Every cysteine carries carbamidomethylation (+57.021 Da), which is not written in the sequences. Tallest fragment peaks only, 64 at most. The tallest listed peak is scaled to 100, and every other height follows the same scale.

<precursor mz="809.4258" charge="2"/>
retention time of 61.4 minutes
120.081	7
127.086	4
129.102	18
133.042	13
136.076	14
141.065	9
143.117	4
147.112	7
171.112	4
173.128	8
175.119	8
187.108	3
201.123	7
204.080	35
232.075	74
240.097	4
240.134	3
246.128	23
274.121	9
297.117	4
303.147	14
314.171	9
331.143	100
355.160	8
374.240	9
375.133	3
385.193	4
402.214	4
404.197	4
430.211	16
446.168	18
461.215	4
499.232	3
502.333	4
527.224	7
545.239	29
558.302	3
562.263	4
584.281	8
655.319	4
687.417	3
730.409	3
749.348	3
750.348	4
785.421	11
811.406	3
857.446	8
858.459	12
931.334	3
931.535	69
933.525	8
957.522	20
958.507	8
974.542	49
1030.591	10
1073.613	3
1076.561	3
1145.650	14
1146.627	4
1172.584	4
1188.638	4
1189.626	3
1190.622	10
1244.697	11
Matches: no confident match
Measured neutral mass: 1616.837 Da

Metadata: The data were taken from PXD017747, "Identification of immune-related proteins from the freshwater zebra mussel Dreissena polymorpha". The sample was prepared from Dreissena polymorpha. Proteolysis was carried out with trypsin. MS used: Q Exactive HF.